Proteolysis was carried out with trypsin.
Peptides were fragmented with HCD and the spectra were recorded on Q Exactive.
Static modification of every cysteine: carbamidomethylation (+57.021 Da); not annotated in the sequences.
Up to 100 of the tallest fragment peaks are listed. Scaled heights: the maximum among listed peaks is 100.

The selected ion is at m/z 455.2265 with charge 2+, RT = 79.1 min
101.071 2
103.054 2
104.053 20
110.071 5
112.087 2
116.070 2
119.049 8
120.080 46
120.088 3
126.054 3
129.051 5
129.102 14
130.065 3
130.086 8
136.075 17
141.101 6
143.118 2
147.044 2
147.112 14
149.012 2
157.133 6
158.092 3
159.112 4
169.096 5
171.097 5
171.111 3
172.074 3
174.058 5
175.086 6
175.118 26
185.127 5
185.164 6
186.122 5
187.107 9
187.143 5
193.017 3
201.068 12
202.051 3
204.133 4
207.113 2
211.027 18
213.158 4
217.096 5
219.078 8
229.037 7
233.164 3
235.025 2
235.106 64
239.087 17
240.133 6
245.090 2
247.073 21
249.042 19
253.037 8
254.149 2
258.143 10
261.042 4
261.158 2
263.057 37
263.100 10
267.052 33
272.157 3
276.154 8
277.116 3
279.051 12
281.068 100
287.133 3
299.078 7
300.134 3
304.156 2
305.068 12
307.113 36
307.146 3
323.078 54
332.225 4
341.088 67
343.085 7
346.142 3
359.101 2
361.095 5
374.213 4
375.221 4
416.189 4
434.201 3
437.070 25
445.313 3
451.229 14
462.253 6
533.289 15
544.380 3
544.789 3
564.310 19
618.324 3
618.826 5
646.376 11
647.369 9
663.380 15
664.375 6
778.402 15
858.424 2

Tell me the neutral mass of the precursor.
908.438 Da, calculated as (m/z − 1.00728) × 2.

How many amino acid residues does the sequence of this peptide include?
Residues: 7.

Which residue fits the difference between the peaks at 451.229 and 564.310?
Subtraction gives 113.081, which matches the residue mass of leucine or isoleucine (L/I) (113.084).

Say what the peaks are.
M immonium	104.053
R-NH3 immonium	112.087
F immonium	120.080
y1-NH3	158.092
y1	175.118
a2	219.078
b2	247.073
y2-NH3	287.133
y2	304.156
b3	346.142
y3-NH3	434.201
y3	451.229
y4	564.310
y5	663.380
y6	778.402

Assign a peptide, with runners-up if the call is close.
1) MDVIFER | 99%

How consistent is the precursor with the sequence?
Expected m/z 455.2286; deviation -4.5 ppm.

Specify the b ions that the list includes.
b2 and b3.